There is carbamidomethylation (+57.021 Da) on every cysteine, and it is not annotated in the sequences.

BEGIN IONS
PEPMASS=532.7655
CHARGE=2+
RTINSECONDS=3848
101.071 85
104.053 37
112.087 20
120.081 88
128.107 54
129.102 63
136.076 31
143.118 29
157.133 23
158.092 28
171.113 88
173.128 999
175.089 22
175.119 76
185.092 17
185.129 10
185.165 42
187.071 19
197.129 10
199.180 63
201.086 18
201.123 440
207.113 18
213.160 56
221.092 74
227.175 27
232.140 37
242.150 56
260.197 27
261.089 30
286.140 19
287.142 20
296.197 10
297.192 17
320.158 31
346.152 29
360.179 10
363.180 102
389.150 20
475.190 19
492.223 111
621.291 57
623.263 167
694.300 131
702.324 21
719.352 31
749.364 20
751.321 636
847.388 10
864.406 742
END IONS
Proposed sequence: TVLGAMEMGR
Reliability: confident
Molecular formula: C43H77N13O14S2 | Calculated mass: 1063.5154 Da | Precursor error: +0.9 ppm | Matched intensity: 81% | Measured neutral mass: 1063.516 Da | Residues the ladder does not order: T1-V2
Identified fragments:
- 104.053: M immonium
- 112.087: R-NH3 immonium
- 143.118: internal LG-CO
- 158.092: y1-NH3
- 171.113: internal LG
- 173.128: a2
- 175.119: y1
- 185.165: internal VL-CO
- 201.123: b2
- 213.160: internal VL
- 232.140: y2
- 242.150: internal LGA
- 261.089: internal ME
- 296.197: b3-H2O
- 346.152: y3-NH3
- 363.180: y3
- 389.150: internal GAME
- 492.223: y4
- 623.263: y5
- 694.300: y6
- 751.321: y7
- 864.406: y8

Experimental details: The sample was taken from Homo sapiens. Experimental condition: method: Q Exactive, LC-MS/MS. Frag. method: HCD.